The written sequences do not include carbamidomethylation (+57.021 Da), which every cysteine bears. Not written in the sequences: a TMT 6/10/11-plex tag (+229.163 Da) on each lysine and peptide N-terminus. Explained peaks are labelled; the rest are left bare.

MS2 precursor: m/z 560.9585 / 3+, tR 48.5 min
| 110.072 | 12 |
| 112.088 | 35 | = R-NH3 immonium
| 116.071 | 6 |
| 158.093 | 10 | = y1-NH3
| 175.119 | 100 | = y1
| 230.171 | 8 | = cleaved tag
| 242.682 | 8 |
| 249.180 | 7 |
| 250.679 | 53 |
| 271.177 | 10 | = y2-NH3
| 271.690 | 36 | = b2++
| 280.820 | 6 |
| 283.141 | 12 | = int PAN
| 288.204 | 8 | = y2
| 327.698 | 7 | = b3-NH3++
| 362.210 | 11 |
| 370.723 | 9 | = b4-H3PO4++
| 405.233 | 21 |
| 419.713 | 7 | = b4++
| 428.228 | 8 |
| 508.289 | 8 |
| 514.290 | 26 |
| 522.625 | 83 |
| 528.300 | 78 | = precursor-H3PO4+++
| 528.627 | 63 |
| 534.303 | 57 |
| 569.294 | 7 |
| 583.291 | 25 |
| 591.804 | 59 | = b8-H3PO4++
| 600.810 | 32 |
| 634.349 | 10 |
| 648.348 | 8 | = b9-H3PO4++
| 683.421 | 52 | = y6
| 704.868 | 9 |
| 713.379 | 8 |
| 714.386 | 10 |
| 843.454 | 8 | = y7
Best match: RRES(ph)CPANILR (99%)
Modified residues: phosphorylation on S4
Monoisotopic mass: 1679.8494 Da
Precursor error: +2.6 ppm
Explained intensity: 49%
Bonds covered: 5 of 10
Source protein: Formin-1 (Fmn1, Q05860)
Organism: Mus musculus

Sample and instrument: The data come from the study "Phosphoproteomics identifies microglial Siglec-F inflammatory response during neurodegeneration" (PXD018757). The sample was obtained from Mus musculus. Experimental condition: method: TMT labelled, phosphopeptide enrichment, LC-MS/MS. Digestion protease: trypsin. Fragmentation: HCD.